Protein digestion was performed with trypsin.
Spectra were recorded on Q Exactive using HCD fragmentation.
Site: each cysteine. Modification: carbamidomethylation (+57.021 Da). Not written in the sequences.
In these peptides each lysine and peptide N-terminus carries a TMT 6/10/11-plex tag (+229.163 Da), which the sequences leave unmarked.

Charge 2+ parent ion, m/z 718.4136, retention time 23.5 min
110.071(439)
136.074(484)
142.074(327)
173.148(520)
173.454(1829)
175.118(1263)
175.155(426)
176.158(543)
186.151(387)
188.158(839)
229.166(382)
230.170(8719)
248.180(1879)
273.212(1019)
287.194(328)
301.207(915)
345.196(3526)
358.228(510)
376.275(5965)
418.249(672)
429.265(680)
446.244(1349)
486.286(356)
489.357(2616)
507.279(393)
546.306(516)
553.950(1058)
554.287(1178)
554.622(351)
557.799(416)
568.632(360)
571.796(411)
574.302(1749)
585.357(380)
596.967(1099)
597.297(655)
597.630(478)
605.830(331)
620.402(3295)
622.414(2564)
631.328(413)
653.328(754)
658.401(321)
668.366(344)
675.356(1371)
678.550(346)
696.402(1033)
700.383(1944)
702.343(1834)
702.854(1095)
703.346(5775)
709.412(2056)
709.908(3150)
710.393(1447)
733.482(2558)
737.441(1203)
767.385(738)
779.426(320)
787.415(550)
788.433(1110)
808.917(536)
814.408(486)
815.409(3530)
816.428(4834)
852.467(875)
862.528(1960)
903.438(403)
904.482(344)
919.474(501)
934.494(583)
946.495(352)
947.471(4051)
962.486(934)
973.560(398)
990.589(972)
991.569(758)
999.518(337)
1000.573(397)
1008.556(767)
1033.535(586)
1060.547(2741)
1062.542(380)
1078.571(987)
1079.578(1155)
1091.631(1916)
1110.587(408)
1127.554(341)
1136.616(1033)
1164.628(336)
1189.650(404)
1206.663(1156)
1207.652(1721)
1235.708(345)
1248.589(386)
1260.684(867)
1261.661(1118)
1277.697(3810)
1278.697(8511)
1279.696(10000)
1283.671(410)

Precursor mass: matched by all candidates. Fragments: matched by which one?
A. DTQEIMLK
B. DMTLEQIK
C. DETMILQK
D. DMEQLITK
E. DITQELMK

A.

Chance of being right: 99%
Fragment matches:
230.170 → intact tag
345.196 → b1
376.275 → y1
418.249 → a2
446.244 → b2
489.357 → y2
546.306 → a3
574.302 → b3
620.402 → y3
703.346 → b4
709.412 → prec-H2O 2+
709.908 → prec-NH3 2+
733.482 → y4
788.433 → a5
816.428 → b5
862.528 → y5
919.474 → a6
947.471 → b6
973.560 → y6-NH3
990.589 → y6
1060.547 → b7
1091.631 → y7